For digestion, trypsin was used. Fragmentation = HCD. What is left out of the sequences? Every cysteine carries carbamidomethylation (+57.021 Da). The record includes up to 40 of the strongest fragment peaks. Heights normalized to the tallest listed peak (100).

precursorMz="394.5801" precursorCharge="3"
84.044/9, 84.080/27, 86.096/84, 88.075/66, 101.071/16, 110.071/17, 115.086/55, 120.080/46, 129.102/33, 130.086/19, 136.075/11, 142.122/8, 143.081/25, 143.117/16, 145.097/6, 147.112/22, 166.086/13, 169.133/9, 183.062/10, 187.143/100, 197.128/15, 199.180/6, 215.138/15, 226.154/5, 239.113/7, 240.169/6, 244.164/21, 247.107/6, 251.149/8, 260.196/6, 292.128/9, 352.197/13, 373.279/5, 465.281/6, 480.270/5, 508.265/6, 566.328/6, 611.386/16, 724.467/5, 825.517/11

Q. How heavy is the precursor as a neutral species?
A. Neutral mass = 3 × (m/z − 1.00728) = 1180.718 Da.

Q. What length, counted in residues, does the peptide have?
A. Residue count: 11.

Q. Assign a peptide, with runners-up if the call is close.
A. AATITITHLLK - 0.99

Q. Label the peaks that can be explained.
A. y1 = 147.112; y2 = 260.196; y3 = 373.279; y3(2+) = 187.143; y5 = 611.386; y6 = 724.467; y7 = 825.517; b2 = 143.081; y1-H2O = 129.102; y1-NH3 = 130.086; a2 = 115.086; TI-H2O internal = 197.128; TI internal = 215.138; TH internal = 239.113; HL internal = 251.149; ITH internal = 352.197; ITHL internal = 465.281; immonium K-NH3 = 84.080; immonium L/I = 86.096; immonium H = 110.071

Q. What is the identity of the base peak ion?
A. You are looking at y3(2+) at m/z 187.143, which corresponds to the last 3 residues (LLK), charge 2+.